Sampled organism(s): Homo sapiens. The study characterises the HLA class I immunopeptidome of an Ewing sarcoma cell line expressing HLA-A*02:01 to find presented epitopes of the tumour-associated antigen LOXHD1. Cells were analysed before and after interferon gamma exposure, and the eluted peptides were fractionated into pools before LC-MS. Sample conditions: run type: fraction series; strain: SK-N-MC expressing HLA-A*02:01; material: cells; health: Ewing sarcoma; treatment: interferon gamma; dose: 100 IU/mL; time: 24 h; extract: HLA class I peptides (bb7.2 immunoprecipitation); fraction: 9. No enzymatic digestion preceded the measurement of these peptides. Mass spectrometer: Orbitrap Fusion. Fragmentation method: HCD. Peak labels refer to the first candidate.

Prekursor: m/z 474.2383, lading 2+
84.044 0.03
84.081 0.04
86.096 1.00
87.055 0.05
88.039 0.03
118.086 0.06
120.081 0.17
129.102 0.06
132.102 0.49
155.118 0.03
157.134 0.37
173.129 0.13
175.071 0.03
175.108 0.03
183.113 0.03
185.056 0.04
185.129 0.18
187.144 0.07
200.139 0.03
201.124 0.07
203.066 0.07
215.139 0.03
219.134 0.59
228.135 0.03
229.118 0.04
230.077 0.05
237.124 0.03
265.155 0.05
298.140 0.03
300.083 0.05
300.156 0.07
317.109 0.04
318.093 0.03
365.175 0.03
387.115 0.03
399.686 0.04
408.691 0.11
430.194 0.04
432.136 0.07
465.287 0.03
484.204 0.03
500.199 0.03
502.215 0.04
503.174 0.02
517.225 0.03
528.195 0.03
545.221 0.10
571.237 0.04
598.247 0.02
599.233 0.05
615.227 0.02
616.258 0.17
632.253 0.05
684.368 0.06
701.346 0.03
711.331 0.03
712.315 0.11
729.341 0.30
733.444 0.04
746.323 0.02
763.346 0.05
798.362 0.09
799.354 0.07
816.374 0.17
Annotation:
132.102	y1 +L
219.134	y2 +S
763.346	y7
185.129	b2 +AL
300.156	b3 +D
502.215	b5 +SD
616.258	b6 +N
729.341	b7 +I
816.374	b8 +S
201.124	y2-H2O
746.323	y7-NH3
484.204	b5-H2O
598.247	b6-H2O
599.233	b6-NH3
711.331	b7-H2O
712.315	b7-NH3
798.362	b8-H2O
799.354	b8-NH3
157.134	a2
701.346	a7
175.071	int. DS-CO
185.056	int. DS-H2O
200.139	int. NI-CO
203.066	int. DS
228.135	int. NI
229.118	int. LD
230.077	int. DN
300.083	int. DSD-H2O
317.109	int. SDN
318.093	int. DSD
430.194	int. SDNI
432.136	int. DSDN
86.096	imm L/I
87.055	imm N
88.039	imm D
Proposed sequence: ALDSDNISL
Assignment confidence: high
Formula: C39H66N10O17
Precursor mass error: +1.4 ppm
Bond coverage: 6 of 8
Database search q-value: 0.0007
Source protein: Neuron navigator 1 (NAV1, Q8NEY1)